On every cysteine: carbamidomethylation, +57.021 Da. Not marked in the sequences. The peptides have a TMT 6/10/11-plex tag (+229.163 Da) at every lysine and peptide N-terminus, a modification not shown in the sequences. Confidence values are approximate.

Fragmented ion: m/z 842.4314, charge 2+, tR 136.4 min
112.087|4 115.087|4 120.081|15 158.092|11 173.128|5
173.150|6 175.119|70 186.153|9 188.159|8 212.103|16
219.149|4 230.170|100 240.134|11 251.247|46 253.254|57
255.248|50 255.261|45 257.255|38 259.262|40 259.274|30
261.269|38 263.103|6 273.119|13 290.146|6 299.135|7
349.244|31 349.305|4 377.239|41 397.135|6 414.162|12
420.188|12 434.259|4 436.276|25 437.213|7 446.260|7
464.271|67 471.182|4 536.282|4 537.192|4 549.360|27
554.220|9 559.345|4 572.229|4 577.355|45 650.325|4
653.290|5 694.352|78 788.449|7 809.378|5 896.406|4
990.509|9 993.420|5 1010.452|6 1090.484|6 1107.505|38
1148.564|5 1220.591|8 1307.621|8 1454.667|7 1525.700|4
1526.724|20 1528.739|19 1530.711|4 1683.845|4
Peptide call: FSLPNSDGTVFDR
Match confidence: 99%
Chemical formula: C72[13C]4H115N18[15N]O24 | Precursor mass error: +0.9 ppm | Bonds covered: 11 of 12 | Protein: ER membrane protein complex subunit 1 (MGAL_10B057739, A0A8B6GS44) | Observed mass: 1682.848 Da | Residues the ladder does not order: G8-T9
Fragment ions: 112.087 (imm R-NH3), 120.081 (imm F), 158.092 (y1-NH3), 175.119 (y1), 212.103 (int(PN)), 230.170 (intact tag), 263.103 (int(FD)), 273.119 (y2-NH3), 290.146 (y2), 299.135 (int(PNS)), 349.244 (a1), 377.239 (b1), 414.162 (int(PNSD)), 420.188 (y3-NH3), 436.276 (a2), 437.213 (y3), 446.260 (b2-H2O), 464.271 (b2), 471.182 (int(PNSDG)), 536.282 (y4), 549.360 (a3), 559.345 (b3-H2O), 572.229 (int(PNSDGT)), 577.355 (b3), 694.352 (y6), 788.449 (b5), 809.378 (y7), 896.406 (y8), 990.509 (b7), 993.420 (y9-NH3), 1010.452 (y9), 1090.484 (y10-NH3), 1107.505 (y10), 1220.591 (y11), 1307.621 (y12), 1683.845 (p)

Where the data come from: Origin (species): Mytilus galloprovincialis. Protein extraction, acetone precipitation, TCEP reduction, iodoacetamide alkylation, trypsin digestion, TMT10plex labelling, multiplexing and pre-fractionation into 8 fractions; LC-ESI-MS/MS on an LTQ Orbitrap Elite. Experimental condition: material: oocytes; multiplexed conditions: seawater control, DMSO 1.5 M, ethylene glycol 1.5 M, each cryoprotectant with flash freezing or monitored slow freezing; fraction: 5. Protease: trypsin. Instrument used: LTQ Orbitrap Elite.